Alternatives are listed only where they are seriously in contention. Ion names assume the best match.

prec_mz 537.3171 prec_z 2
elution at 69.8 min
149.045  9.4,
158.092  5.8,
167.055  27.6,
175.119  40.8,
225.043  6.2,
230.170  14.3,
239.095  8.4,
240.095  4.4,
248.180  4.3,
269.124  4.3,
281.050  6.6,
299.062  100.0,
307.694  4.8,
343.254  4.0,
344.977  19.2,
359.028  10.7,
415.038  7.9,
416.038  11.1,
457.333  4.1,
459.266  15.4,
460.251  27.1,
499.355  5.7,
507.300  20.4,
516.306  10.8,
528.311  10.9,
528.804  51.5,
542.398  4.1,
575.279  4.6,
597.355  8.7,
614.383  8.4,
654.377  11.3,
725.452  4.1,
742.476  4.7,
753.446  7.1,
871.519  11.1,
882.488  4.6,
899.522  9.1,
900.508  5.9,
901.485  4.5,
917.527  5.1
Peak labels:
175.119: y1
460.251: y4
575.279: y5
343.254: b1
499.355: b2
614.383: b3
899.522: b6
158.092: y1-NH3
597.355: b3-NH3
654.377: b4-NH3
753.446: b5-NH3
882.488: b6-NH3
871.519: a6
528.311: parent-H2O(2+)
528.804: parent-NH3(2+)
230.170: intact tag
Candidate peptides:
1. (+229.16)-LRDGVER [highly likely]
Molecular formula: C42[13C]4H81N14[15N]O14
Calculated monoisotopic mass: 1072.6192 Da
Bonds covered: 4 of 6
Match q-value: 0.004
Species: Homo sapiens
Order not fixed by the main ion series: G4-E6

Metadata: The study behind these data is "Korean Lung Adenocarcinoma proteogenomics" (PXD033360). Source species: Homo sapiens. Sample conditions: material: lung tissue; clinical group: never-smoker lung adenocarcinoma without EGFR or ALK alteration; extract: tryptic peptides, high-pH reversed-phase fraction, global proteome; fraction: 4. Proteins were digested with trypsin. The peptide ions were fragmented by HCD; the mass spectrometer was Q Exactive.